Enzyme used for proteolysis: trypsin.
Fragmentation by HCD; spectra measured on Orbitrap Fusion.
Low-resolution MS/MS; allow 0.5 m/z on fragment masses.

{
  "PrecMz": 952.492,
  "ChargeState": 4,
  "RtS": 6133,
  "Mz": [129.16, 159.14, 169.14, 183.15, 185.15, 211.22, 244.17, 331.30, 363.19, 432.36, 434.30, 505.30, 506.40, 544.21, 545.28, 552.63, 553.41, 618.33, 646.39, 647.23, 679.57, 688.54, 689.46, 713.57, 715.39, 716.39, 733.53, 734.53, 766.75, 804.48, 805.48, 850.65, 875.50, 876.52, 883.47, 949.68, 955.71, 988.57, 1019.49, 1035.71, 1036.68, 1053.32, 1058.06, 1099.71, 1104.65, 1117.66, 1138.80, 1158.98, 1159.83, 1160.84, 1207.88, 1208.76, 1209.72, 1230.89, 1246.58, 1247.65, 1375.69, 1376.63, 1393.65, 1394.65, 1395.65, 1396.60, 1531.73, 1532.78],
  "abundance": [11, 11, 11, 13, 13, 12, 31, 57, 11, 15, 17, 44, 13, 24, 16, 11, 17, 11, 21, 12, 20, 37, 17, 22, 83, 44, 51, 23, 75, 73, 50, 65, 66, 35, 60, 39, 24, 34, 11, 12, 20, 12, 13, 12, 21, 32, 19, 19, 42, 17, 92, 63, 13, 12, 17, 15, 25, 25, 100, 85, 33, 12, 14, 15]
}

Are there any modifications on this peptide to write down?
None.

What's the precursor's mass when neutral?
It comes to 3805.939 Da, via (m/z − 1.00728) × 4.

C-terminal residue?
K, lysine.

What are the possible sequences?
KGEDLDFWLSTTPPPAAAPIPAPSTEELAASTITSPK (confidence 0.99)

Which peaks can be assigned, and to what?
y1-H2O	129.16
Imm-W	159.14
b2-NH3	169.14
y2	244.17
y3	331.30
y4	432.36
y6	646.39
y7-H2O	715.39
y7-H2O+i	716.39
y7	733.53
y7+i	734.53
y8	804.48
y17²⁺	850.65
y9	875.50
y9+i	876.52
b18²⁺	949.68
y19²⁺	955.71
y10	988.57
y22-H2O²⁺	1053.32
y11-H2O	1099.71
b9	1104.65
y11	1117.66
b22²⁺	1138.80
y24²⁺	1158.98
y25²⁺	1207.88
b24²⁺	1230.89
y12	1246.58
y12+i	1247.65
b12-H2O	1375.69
b12	1393.65
b12+i	1394.65
y15	1531.73
y15+i	1532.78

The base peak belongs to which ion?
Ion: b12. m/z: 1393.65. Corresponds to the first 12 residues (KGEDLDFWLSTT), charge 1+.